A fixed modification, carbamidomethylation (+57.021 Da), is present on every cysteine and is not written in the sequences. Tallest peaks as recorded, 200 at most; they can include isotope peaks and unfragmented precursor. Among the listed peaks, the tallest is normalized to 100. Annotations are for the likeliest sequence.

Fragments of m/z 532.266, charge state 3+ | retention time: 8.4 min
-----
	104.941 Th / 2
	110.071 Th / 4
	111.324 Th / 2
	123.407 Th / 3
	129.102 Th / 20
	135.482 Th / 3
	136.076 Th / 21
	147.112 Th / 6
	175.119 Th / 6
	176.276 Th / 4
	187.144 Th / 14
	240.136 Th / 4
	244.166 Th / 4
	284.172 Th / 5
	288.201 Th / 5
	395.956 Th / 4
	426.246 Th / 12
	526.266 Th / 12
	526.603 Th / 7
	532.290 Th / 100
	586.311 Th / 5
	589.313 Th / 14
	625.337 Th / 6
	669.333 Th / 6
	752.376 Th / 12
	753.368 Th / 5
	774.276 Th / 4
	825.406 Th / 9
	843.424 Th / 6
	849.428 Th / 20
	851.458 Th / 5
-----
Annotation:
y1: 147.112
y2: 284.172
y4: 426.246
y5: 589.313
y6: 752.376
y12^2: 669.333
b8: 843.424
y1-H2O: 129.102
b2-H2O: 240.136
b6-H2O: 625.337
b8-H2O: 825.406
prec-H2O^3: 526.266
Imm-H: 110.071
Imm-Y: 136.076
prec-H2O^3 iso1: 526.603
First choice: EKAKADAEYYAAHK, 0.90
PTMs: none | Chemical formula: C71H107N19O23 | Share of listed intensity explained: 44% | Backbone bonds with an ion: 6 of 13 | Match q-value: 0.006 | From protein: Erlin-1 (ERLIN1, O75477) | Location: 256-269 | Measured neutral mass: 1593.776 Da | Order not fixed by the main ion series: E1-K2, A3-E8

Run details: The sample derives from Homo sapiens. Sample conditions: strain: HEK293T; material: cell lysate immunoprecipitate; genotype: Flag-DCLK1 overexpression; extract: co-immunoprecipitation. Proteolysis was carried out with trypsin. Note that the data were acquired on Q Exactive Plus with HCD fragmentation.